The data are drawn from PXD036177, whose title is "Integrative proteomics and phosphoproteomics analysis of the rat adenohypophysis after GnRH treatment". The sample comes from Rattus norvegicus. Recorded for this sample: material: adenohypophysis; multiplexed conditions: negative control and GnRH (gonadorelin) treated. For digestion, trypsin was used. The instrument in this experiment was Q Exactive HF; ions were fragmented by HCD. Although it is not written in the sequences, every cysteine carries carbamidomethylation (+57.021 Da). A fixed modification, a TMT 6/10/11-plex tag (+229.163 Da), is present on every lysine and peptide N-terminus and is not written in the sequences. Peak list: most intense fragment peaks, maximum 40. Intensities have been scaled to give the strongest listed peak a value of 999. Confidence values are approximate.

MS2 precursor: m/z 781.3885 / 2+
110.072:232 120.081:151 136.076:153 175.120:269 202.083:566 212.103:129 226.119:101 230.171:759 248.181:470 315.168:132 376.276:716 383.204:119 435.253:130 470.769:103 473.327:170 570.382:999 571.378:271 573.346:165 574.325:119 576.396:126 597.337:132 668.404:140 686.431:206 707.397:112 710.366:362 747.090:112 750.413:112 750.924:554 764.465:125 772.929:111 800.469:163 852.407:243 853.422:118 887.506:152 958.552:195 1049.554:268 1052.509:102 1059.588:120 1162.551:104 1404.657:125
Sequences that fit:
#1 CLAYDFYPQR 90%
Formula: C69[13C]4H105N16[15N]O19S; Calculated monoisotopic mass: 1560.7598 Da; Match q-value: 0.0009; Protein: Zinc-alpha-2-glycoprotein (Azgp1, Q63678); Species: Rattus norvegicus; Measured neutral mass: 1560.762 Da; Residues the ladder does not order: C1-A3, Y4-D5, F6-Y7, P8-Q9
Peaks accounted for: 120.081 = Imm-F; 136.076 = Imm-Y; 175.120 = y1; 230.171 = cleaved tag; 383.204 = y3-NH3; 574.325 = b3; 710.366 = y5; 1162.551 = b7